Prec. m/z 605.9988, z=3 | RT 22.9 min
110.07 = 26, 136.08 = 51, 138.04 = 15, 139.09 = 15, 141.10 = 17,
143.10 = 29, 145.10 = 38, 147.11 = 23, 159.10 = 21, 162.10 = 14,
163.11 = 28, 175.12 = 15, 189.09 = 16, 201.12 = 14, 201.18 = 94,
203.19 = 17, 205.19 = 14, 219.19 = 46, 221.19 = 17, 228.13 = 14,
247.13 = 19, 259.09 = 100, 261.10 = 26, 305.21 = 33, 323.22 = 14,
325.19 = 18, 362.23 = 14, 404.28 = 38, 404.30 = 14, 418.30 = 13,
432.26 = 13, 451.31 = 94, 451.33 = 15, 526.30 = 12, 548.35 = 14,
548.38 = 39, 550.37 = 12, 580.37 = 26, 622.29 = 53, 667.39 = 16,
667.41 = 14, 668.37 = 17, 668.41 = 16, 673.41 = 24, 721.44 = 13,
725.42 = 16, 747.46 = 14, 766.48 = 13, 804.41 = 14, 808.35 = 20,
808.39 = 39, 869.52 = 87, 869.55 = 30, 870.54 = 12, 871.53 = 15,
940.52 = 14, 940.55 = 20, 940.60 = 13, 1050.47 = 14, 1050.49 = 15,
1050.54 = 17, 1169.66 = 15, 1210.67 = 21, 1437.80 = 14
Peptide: [iTRAQ8plex]-SDDWLEVSEK[iTRAQ8plex]
Confidence: highly likely, 90%
Competing matches: none close
Chemical formula: C66[13C]14H126N18[15N]2O27
Calculated monoisotopic mass: 1814.9512 Da
Cleavages seen: 6 of 9
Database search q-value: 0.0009
Taxon: Arachis hypogaea
Precursor neutral mass: 1814.975 Da
Ions assigned: 159.10 -> imm. W, 451.33 -> y(1), 580.37 -> y(2), 622.29 -> b(3), 667.39 -> y(3), 766.48 -> y(4), 808.39 -> b(4), 1050.49 -> b(6)

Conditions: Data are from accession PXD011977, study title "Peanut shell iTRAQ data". Biological source: Arachis hypogaea. Recorded for this sample: run type: fraction series; material: shell; extract: high-pH reversed-phase peptide fraction; itraq channels: mixed treatment conditions. Digest: trypsin. Acquisition was done on TripleTOF 5600.